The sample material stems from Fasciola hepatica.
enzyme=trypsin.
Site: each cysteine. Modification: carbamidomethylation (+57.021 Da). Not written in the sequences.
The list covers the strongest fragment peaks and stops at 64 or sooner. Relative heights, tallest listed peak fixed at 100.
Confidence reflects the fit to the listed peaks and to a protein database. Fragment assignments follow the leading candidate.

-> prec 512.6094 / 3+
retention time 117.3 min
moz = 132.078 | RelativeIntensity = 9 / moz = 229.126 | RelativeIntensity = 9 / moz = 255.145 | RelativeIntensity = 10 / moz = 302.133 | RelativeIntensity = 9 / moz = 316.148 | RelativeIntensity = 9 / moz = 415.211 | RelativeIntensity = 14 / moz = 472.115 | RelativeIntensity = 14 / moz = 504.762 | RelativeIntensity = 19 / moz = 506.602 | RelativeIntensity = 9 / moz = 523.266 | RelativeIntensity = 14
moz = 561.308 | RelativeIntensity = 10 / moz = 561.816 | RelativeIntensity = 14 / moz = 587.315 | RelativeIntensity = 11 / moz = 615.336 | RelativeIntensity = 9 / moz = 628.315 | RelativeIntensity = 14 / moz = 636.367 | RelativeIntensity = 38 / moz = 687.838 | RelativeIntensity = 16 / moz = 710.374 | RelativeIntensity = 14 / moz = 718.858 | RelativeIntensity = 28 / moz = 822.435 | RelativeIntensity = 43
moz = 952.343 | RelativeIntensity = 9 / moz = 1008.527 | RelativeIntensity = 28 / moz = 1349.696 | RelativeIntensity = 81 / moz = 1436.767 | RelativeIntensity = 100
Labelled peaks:
255.145 → y2-NH3+
302.133 → b3+
316.148 → internal-SDL
415.211 → b4+
504.762 → y7++
506.602 → precursor-H2O+++
523.266 → y4+
561.308 → y8++
636.367 → y5+
710.374 → y11-NH3++
822.435 → y6+
1008.527 → y7+
1349.696 → y10+
1436.767 → y11+
First choice: VSDLLWWLHNPR (0.99)
Mods: none
Calculated mass: 1534.8045 Da
Bond coverage: 8 of 11
From protein: Bis(5'-adenosyl)-triphosphatase enpp4 (D915_010687, A0A2H1BSR6)
Protein positions: 232-243
Taxon: Fasciola hepatica
Residues the ladder does not order: H9-R12